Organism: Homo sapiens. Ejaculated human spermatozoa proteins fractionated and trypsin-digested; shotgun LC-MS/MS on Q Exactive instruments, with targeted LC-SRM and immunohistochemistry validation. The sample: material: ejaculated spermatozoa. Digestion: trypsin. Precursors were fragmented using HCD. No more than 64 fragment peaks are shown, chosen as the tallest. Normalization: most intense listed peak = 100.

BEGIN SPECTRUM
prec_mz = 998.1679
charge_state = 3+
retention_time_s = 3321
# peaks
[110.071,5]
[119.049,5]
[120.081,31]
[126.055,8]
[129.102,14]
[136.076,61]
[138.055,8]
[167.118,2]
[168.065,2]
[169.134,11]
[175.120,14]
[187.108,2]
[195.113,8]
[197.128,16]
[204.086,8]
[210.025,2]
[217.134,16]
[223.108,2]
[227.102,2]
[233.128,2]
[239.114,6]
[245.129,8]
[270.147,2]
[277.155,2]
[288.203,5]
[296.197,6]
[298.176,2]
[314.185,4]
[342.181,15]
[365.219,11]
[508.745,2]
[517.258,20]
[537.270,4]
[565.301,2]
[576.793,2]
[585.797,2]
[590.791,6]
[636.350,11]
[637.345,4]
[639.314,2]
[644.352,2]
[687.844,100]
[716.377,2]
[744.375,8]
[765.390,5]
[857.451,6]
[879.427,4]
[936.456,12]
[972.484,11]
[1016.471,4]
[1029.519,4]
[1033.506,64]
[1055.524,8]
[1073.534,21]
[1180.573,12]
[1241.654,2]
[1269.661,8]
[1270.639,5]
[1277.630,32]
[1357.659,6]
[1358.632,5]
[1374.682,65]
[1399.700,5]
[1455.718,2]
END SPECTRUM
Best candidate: KFFTGYLDTPVVSYPPFPGNEANYLR - near certain
Share of listed intensity explained: 85% | Bonds covered: 16 of 25 | Protein: Radial spoke head protein 6 homolog A (RSPH6A, Q9H0K4) | Location: 457-482 | Taxon: Homo sapiens | Order taken from the database: K1-Y6, V12-Y14, A22-Y24
Peak assignments: y_1 = 175.120, y_2 = 288.203, y_5 = 636.350, y_6 = 765.390, y_7 = 879.427, y_8 = 936.456, y_9 = 1033.506, y_9 2+ = 517.258, y_10 = 1180.573, y_10 2+ = 590.791, y_11 = 1277.630, y_11 2+ = 639.314, y_12 = 1374.682, y_12 2+ = 687.844, b_6 = 744.375, b_7 = 857.451, b_8 = 972.484, b_9 = 1073.534, b_9 2+ = 537.270, b_10 2+ = 585.797, b_11 = 1269.661, y_9-NH3 = 1016.471, y_9-NH3 2+ = 508.745, y_12-NH3 = 1357.659, b_9-H2O = 1055.524, b_10-H2O 2+ = 576.793, a_6 = 716.377, a_11 = 1241.654, PP-CO internal = 167.118, PV-CO internal = 169.134, VS internal = 187.108, PP internal = 195.113, PV internal = 197.128, PF-CO internal = 217.134, PF internal = 245.129, YL internal = 277.155, PVV internal = 296.197, TPV internal = 298.176, PPF internal = 342.181, Imm-F = 120.081, Imm-Y = 136.076